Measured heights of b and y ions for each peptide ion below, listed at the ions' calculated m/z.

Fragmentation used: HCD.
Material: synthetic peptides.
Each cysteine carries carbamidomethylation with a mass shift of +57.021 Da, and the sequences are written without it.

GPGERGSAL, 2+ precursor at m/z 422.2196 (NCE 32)
132.102 26 y1
155.081 11 b2
203.139 6 y2
212.103 1 b3
321.154 2 b7^2
356.672 3 b8^2
393.709 32 y8^2
497.247 4 b5
503.294 7 y5
554.268 3 b6
632.336 8 y6
641.300 10 b7
689.358 100 y7
712.337 24 b8
786.410 2 y8

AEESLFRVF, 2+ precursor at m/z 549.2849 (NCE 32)
166.086 14 y1
201.087 69 b2
265.155 4 y2
330.130 8 b3
341.208 1 y5^2
417.162 3 b4
421.256 23 y3
568.324 66 y4
681.408 30 y5
768.440 79 y6
833.415 9 b7
897.483 100 y7
932.484 4 b8
1026.526 4 y8

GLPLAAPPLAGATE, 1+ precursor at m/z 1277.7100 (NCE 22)
452.287 1 b5
523.324 8 b6
620.377 4 b7
755.393 100 y8
826.430 10 y9
830.513 4 b9
897.468 3 y10
901.551 15 b10
958.572 2 b11
1029.609 6 b12
1107.604 12 y12
1130.657 3 b13

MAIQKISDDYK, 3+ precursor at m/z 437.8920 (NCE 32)
147.113 39 y1
203.085 27 b2
310.176 100 y2
316.169 3 b3
425.203 16 y3
434.724 5 y7^2
444.236 4 b8^2
498.753 5 y8^2
540.230 10 y4
555.295 8 y9^2
590.814 13 y10^2
627.262 51 y5
740.346 39 y6
868.441 34 y7
996.500 8 y8

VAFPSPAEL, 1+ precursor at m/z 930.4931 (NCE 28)
171.113 2 b2
261.145 4 y2
318.181 8 b3
415.234 3 b4
429.234 82 y4
502.266 7 b5
516.266 7 y5
599.319 2 b6
613.319 100 y6
670.356 6 b7
760.388 41 y7
799.398 8 b8
831.425 1 y8

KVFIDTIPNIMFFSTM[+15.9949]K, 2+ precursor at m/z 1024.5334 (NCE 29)
147.113 10 y1
294.148 5 y2
375.239 10 b3
395.196 5 y3
482.228 10 y4
488.323 14 b4
603.350 19 b5
629.296 10 y5
704.398 10 b6
776.365 10 y6
817.482 52 b7
907.405 14 y7
1231.585 100 y10
1272.702 5 b11
1344.669 10 y11
1560.744 14 y13
1566.839 5 b13
1820.896 5 y15

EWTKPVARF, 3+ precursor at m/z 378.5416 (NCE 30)
166.086 1 y1
295.176 26 y5^2
322.187 3 y2
359.224 10 y6^2
393.224 32 y3
409.748 3 y7^2
484.769 4 b8^2
492.293 21 y4
502.787 2 y8^2
589.346 100 y5
818.488 2 y7

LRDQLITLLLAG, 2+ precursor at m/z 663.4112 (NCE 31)
147.076 15 y2
260.160 15 y3
370.227 4 b6^2
373.245 2 y4
420.751 34 b7^2
477.293 72 b8^2
513.278 2 b4
533.835 35 b9^2
590.377 4 b10^2
625.895 1 b11^2
626.362 8 b5
739.446 19 b6
840.494 39 b7
953.578 88 b8
1066.662 100 b9
1179.746 12 b10

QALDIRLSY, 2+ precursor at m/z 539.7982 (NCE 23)
182.081 63 y1
200.103 45 b2
269.113 44 y2
313.187 19 b3
382.197 13 y3
383.708 3 y6^2
428.214 9 b4
440.250 39 y7^2
449.261 18 b8^2
475.769 2 y8^2
538.298 100 y4
541.298 3 b5
651.382 80 y5
697.399 3 b6
766.409 99 y6
810.483 5 b7
879.493 83 y7
897.515 7 b8
950.531 13 y8

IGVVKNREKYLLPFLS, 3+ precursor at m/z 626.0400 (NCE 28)
106.050 8 y1
171.113 3 b2
219.134 20 y2
270.181 6 b3
369.250 2 b4
463.255 7 y4
576.339 2 y5
650.890 6 b11^2
707.432 37 b12^2
755.959 5 b13^2
803.969 1 y13^2
829.493 100 b14^2
882.014 2 y15^2
886.035 11 b15^2

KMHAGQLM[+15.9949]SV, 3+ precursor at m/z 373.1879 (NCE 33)
118.086 72 y1
199.104 3 b3^2
205.118 61 y2
260.143 6 b2
263.134 28 b5^2
327.163 90 b6^2
383.705 81 b7^2
397.202 22 b3
457.223 4 b8^2
468.239 10 b4
653.319 100 b6
766.403 40 b7

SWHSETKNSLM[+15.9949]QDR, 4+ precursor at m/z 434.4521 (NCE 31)
175.119 43 y1
209.606 1 y3^2
274.119 18 b2
283.124 8 y4^2
290.146 31 y2
314.130 5 b5^2
324.151 21 b8^3
353.161 4 b9^3
370.185 5 y9^3
411.178 23 b3
418.204 100 y3
428.701 3 b7^2
482.554 2 b12^3
485.723 9 b8^2
487.897 11 y12^3
498.210 7 b4
504.251 4 y8^2
529.239 27 b9^2
549.923 4 y13^3
554.774 9 y9^2
565.240 52 y4
585.781 9 b10^2
627.252 8 b5
662.812 11 y11^2
678.324 4 y5
728.300 7 b6
731.341 2 y12^2
765.356 5 y6
856.395 3 b7
879.399 6 y7

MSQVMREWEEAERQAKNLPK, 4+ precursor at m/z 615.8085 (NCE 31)
147.113 12 y1
219.080 11 b2
244.166 34 y2
347.138 5 b3
357.250 2 y3
446.207 1 b4
471.293 1 y4
477.796 2 y8^2
542.317 2 y9^2
577.836 6 y10^2
628.662 4 y15^3
642.357 8 y11^2
672.342 24 y16^3
705.365 35 y17^3
706.878 6 y12^2
748.051 48 y18^3
777.062 100 y19^3
799.918 2 y13^2

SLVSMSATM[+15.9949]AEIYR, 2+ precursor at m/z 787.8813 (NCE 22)
175.119 11 y1
201.123 49 b2
300.192 32 b3
338.182 31 y2
387.224 24 b4
451.266 28 y3
518.264 14 b5
580.309 18 y4
594.773 11 y10^2
605.296 8 b6
638.289 29 y11^2
651.346 21 y5
676.333 4 b7
687.823 54 y12^2
777.381 5 b8
798.381 22 y6
899.429 56 y7
924.417 6 b9
970.466 42 y8
1057.498 100 y9
1124.496 12 b11
1188.539 41 y10
1237.580 12 b12
1275.571 85 y11
1374.639 14 y12
1400.644 3 b13